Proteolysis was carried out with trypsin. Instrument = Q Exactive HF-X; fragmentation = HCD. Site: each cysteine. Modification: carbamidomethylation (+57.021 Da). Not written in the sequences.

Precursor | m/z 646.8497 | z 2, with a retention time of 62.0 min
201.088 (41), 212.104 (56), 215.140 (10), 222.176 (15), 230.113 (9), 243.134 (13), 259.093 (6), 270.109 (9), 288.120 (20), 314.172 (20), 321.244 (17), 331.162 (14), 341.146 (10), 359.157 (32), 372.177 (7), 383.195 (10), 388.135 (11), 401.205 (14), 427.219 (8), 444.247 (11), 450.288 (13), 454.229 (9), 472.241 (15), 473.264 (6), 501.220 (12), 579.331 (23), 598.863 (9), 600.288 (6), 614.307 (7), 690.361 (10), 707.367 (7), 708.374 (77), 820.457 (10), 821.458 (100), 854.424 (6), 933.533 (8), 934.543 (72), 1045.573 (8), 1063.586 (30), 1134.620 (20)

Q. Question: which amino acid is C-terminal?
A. Lysine (K).

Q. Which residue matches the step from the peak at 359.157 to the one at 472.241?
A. A gap of 113.084 fits leucine or isoleucine (L/I), residue mass 113.084.

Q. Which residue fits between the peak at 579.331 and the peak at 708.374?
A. The peaks are 129.043 apart, matching glutamate (E) with residue mass 129.043.

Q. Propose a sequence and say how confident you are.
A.
#1 ASAELIEEEVAK[Label:2H(4)] | confident, 99%

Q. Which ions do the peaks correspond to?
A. 821.458: y7; 708.374: y6; 934.543: y8; 212.104: b3-H2O; 201.088: int. AE; 359.157: b4; 1063.586: y9; 579.331: y5; 288.120: int. SAE; 1134.620: y10; 314.172: int. AEL; 321.244: y3; 222.176: y2; 472.241: b5; 401.205: int. SAEL; 331.162: a4; 243.134: int. EL; 450.288: y4; 501.220: int. IEEE; 444.247: a5; 388.135: int. EEE; 690.361: y6-H2O; 215.140: int. EL-CO; 341.146: b4-H2O; 270.109: int. SAE-H2O; 454.229: b5-H2O; 230.113: b3; 1045.573: y9-H2O; 372.177: int. IEE; 259.093: int. EE

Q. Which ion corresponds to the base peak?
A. mz=821.458; ion=y7; description=the last 7 residues (IEEEVAK), charge 1+

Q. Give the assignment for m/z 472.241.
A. It is b5 at m/z 472.241: the first 5 residues (ASAEL), charge 1+.